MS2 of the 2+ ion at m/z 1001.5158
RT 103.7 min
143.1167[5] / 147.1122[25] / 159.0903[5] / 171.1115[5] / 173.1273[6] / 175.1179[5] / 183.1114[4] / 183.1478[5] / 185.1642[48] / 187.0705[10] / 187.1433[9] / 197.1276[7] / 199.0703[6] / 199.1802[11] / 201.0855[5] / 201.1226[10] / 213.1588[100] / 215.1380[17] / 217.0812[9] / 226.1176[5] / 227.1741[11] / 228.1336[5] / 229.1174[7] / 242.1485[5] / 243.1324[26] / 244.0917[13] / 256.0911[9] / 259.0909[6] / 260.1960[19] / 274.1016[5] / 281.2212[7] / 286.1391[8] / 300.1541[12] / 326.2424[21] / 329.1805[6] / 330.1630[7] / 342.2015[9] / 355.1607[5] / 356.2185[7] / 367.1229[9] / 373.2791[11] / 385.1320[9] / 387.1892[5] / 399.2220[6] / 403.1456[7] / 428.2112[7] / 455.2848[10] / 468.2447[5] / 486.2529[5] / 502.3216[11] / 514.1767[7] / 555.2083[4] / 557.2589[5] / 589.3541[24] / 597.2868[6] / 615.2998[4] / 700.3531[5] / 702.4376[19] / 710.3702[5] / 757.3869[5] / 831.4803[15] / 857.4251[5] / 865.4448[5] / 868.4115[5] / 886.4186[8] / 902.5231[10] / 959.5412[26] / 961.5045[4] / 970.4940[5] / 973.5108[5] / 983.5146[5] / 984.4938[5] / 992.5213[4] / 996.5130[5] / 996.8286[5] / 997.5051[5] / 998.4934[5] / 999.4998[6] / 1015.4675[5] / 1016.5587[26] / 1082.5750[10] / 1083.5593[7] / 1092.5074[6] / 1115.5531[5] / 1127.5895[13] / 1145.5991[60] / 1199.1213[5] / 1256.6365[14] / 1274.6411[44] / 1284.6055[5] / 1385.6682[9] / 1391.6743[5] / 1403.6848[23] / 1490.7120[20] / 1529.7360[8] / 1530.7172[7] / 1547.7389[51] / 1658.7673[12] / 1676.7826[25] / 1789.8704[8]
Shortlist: {"VLIEGSEEQ[Deamidated]GGAELSELIK": 0.99}
Mods: deamidation on Q9
Theoretical neutral mass: 2001.0154 Da
Explained intensity: 75%
Bond coverage: 17 of 18
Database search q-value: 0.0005
Residues the ladder does not order: V1-L2
What each peak is: b2 (213.1588), y11 (1145.5991), y15 (1547.7389), a2 (185.1642), y12 (1274.6411), y10 (1016.5587), int(IE) (243.1324), y9 (959.5412), y1 (147.1122), y16 (1676.7826), y5 (589.3541), y13 (1403.6848), b3 (326.2424), y14 (1490.7120), y2 (260.1960), y6 (702.4376), int(IE-CO) (215.1380), y7 (831.4803), y12-H2O (1256.6365), int(Q[Deamidated]GG) (244.0917), y11-H2O (1127.5895), y16-H2O (1658.7673), int(IEG) (300.1541), y3 (373.2791), y4 (502.3216), int(LI) (227.1741), int(LI-CO) (199.1802), y8 (902.5231), b4 (455.2848), int(LS) (201.1226), int(EG) (187.0705), int(SE) (217.0812), y13-H2O (1385.6682), int(EGS-H2O) (256.0911), y15-H2O (1529.7360), y17 (1789.8704), int(LIE) (356.2185), int(EGSE) (403.1456), y15-NH3 (1530.7172), int(ELS) (330.1630), int(SE-H2O) (199.0703), int(EE) (259.0909), int(LS-CO) (173.1273), int(EGS) (274.1016), int(IEGS) (387.1892), b8 (857.4251), int(AE) (201.0855), b7-H2O (710.3702), int(LS-H2O) (183.1114)

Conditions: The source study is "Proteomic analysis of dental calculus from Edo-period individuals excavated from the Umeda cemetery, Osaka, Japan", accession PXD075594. Sample conditions: organism: Homo sapiens; material: dental calculus (archaeological). Enzymatic digestion was performed using trypsin. These are HCD spectra acquired on Q Exactive Plus.